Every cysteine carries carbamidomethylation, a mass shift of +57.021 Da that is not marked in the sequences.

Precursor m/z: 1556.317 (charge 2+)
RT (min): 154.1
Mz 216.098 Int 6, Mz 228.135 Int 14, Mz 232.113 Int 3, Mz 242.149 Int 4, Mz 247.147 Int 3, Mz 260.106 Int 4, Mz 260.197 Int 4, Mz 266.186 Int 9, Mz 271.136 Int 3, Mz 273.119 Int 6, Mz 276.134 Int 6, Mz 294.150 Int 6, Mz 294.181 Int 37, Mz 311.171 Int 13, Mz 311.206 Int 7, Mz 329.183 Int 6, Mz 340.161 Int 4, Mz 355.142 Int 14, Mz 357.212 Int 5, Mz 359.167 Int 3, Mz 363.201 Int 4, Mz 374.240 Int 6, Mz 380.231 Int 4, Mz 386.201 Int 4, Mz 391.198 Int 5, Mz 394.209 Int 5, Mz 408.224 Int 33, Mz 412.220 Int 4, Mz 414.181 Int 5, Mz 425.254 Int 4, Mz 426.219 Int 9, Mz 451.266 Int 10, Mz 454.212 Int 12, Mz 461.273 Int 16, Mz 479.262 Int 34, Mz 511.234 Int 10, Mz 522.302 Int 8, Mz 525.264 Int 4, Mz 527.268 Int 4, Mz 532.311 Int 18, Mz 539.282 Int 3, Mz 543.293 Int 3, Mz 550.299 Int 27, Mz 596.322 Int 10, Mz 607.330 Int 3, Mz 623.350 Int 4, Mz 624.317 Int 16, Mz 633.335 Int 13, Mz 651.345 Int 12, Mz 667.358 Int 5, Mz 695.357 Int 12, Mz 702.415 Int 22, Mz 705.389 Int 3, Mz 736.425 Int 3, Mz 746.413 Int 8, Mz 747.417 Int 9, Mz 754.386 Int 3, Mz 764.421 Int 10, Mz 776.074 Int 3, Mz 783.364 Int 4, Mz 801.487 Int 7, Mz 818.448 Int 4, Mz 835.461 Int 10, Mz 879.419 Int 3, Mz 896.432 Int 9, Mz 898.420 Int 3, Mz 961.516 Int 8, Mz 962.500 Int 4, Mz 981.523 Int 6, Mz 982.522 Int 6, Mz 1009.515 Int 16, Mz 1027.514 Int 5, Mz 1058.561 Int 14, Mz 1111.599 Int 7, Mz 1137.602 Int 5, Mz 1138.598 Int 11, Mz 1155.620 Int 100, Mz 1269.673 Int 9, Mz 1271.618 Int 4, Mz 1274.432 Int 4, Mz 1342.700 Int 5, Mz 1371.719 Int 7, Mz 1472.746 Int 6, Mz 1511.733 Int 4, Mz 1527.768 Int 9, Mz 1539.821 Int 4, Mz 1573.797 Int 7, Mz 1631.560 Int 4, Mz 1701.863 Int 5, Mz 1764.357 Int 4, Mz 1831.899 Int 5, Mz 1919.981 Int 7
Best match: LNTTPPVNAATLAFQTTTNPPCVGIASNIK
Confidence in the match: 0.90
Calculated mass: 3110.6070 Da
Cleavages seen: 13 of 29
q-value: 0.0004
Precursor neutral mass: 3110.619 Da
Assigned peaks: y2 260.20 | y3 374.24 | y4 461.27 | y5 532.31 | y7 702.42 | y8 801.49 | y9 961.52 | y10 1058.56 | y11 1155.62 | y12 1269.67 | b2 228.14 | b3 329.18 | b15 1539.82 | y3-NH3 357.21 | y11-H2O 1137.60 | y11-NH3 1138.60 | b3-H2O 311.17 | b4-H2O 412.22 | b7-H2O 705.39 | b10-NH3 962.50 | int GIA 242.15 | int ASN 273.12 | int PPV 294.18 | int PPC 355.14 | int PPVN 408.22 | int PCVG 414.18 | int PPCV 454.21 | int PPVNA 479.26 | int PPCVG 511.23 | int PCVGI 527.27 | int PPVNAA 550.30 | int PPCVGI 624.32

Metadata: The sample comes from Chlamydomonas reinhardtii. Sample details: strain: M32; genotype: wild type; material: isolated cilia. Peptides were produced with trypsin as the protease. The instrument in this experiment was Q Exactive HF; ions were fragmented by HCD.